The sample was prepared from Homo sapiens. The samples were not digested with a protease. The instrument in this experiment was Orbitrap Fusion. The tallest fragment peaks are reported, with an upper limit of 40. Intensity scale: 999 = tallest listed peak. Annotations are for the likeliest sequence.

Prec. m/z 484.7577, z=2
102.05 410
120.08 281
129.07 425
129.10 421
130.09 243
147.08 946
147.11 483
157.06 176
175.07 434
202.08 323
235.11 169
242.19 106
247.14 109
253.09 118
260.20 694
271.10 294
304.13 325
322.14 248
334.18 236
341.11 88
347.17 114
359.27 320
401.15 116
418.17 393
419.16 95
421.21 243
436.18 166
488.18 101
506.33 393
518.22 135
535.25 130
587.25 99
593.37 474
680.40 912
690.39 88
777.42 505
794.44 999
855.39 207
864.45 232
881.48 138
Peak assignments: [(794.44, "y(7)"), (147.08, "a(2)"), (680.40, "y(6)"), (260.20, "y(2)"), (777.42, "y(7)-NH3"), (147.11, "y(1)"), (593.37, "y(5)"), (175.07, "b(2)"), (129.10, "y(1)-H2O"), (506.33, "y(4)"), (304.13, "internal SSF-H2O"), (202.08, "internal SN"), (359.27, "y(3)"), (271.10, "b(3)-H2O"), (120.08, "imm F"), (322.14, "internal SSF"), (130.09, "y(1)-NH3"), (421.21, "internal SSFV"), (334.18, "internal SFV"), (864.45, "y(8)-NH3"), (157.06, "b(2)-H2O"), (235.11, "internal SF"), (436.18, "internal NSSF"), (881.48, "y(8)"), (247.14, "internal FV"), (242.19, "y(2)-H2O")]
Leading candidate: SSNSSFVLK, 99%
Mods: none; Calculated monoisotopic mass: 967.4975 Da; Backbone bonds with an ion: 8 of 8; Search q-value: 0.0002; Protein match: Centrosomal P4.1-associated protein (CPAP, Q9HC77); Residues: 591-599; Order not fixed by the main ion series: none